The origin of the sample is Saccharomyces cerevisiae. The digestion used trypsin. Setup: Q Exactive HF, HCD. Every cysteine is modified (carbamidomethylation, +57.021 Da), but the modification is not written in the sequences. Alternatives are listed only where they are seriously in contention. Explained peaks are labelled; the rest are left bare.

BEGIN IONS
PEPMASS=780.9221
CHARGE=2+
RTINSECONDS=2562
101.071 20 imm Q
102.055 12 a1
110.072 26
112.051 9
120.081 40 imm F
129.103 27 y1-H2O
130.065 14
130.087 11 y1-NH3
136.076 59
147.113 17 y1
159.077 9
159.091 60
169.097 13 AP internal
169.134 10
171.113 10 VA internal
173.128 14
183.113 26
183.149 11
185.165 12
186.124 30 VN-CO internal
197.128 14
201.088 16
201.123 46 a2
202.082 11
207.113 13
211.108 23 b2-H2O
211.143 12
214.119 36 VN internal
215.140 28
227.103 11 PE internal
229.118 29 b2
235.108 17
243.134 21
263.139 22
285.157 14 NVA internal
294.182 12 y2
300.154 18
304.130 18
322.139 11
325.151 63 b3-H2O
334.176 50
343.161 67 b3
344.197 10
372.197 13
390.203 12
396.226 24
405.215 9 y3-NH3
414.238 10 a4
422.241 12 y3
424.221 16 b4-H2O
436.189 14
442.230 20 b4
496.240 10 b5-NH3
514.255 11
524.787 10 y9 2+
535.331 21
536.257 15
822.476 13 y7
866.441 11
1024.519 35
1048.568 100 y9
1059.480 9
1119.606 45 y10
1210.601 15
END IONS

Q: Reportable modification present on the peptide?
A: The answer is no.

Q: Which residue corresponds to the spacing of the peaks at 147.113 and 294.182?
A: That is a gap of 147.069, so it matches phenylalanine (F) (residue mass 147.068).

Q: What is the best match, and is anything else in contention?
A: {"EVNVAPESTVLQFK": "good"}

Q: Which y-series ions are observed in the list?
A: y1, y2, y3, y7, y9 and y10.

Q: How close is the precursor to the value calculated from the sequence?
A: That is an error of +6.5 ppm, since the calculated m/z is 780.9170.

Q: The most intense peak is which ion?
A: The peak at m/z 1048.568 is assigned to y9, which represents the last 9 residues (PESTVLQFK), charge 1+.